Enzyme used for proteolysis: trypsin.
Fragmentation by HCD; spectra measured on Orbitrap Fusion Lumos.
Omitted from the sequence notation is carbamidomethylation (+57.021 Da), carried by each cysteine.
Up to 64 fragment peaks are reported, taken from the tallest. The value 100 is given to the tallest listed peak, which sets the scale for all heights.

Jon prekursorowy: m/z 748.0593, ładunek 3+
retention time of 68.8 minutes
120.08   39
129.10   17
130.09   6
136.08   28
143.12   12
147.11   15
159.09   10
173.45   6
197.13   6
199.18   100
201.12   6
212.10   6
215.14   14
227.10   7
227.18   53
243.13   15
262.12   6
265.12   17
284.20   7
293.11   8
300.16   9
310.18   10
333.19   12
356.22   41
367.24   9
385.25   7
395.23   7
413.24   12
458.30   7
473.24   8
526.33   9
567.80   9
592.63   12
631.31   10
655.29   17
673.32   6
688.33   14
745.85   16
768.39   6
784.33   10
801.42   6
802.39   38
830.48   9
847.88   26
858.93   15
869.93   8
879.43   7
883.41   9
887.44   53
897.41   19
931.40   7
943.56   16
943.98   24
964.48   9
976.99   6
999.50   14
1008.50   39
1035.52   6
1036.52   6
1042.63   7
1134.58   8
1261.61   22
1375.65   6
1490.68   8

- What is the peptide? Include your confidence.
  LIELGILDNPEAYKAEYYK
Posterior probability: 0.99

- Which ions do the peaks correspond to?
  129.10 (y1-H2O) | 130.09 (y1-NH3) | 136.08 (Y immonium) | 147.11 (y1) | 199.18 (a2) | 212.10 (int(NP)) | 215.14 (int(IE-CO)) | 227.10 (int(PE)) | 227.18 (b2) | 243.13 (int(IE)) | 265.12 (int(EY-CO)) | 284.20 (int(LGI)) | 293.11 (int(EY)) | 300.16 (int(ELG)) | 310.18 (y2) | 356.22 (b3) | 413.24 (int(IELG)) | 473.24 (y3) | 526.33 (b5) | 631.31 (y10²⁺) | 673.32 (y5) | 688.33 (y11²⁺) | 745.85 (y12²⁺) | 801.42 (y6) | 802.39 (y13²⁺) | 858.93 (y14²⁺) | 887.44 (y15²⁺) | 943.98 (y16²⁺) | 964.48 (y7) | 999.50 (y17-H2O²⁺) | 1008.50 (y17²⁺) | 1035.52 (y8) | 1036.52 (y8 13C) | 1261.61 (y10) | 1375.65 (y11) | 1490.68 (y12)

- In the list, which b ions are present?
  b2, b3 and b5.

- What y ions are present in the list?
  y1, y2, y3, y5, y6, y7, y8, y10, y11, y12, y13, y14, y15, y16 and y17.

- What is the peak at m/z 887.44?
  m/z 887.44 corresponds to y15²⁺, i.e. the last 15 residues (GILDNPEAYKAEYYK), charge 2+.

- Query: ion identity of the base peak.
  At m/z 199.18 the ion is a2, which denotes the first 2 residues (LI), charge 1+, minus CO.